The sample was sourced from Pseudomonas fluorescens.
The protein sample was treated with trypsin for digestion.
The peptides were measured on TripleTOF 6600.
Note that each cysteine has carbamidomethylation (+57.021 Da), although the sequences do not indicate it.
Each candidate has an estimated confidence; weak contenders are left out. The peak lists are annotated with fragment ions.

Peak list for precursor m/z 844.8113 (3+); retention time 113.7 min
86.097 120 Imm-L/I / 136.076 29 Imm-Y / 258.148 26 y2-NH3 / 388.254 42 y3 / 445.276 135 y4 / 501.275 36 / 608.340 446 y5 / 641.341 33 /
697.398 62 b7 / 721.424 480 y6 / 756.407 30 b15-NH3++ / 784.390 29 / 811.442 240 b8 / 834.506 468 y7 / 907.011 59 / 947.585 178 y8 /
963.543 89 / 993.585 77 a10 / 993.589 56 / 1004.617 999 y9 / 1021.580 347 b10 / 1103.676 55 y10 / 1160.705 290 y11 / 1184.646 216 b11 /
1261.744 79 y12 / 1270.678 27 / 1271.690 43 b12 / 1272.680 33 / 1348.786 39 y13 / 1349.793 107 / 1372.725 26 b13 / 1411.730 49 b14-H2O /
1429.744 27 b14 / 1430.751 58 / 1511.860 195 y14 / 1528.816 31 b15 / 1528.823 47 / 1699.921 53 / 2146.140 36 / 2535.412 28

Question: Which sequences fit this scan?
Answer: GLGDVVRNPIYSTGVGLLLYGLQK [0.99]

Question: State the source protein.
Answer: Cell division protein FtsA (ftsA, A0A1T2YQN5), residues 359 to 382; it is shared, with other genes numbering 1.

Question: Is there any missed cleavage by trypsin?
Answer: n = 1; after R7.

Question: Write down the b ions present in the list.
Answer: b7, b8, b10, b11, b12, b13, b14 and b15.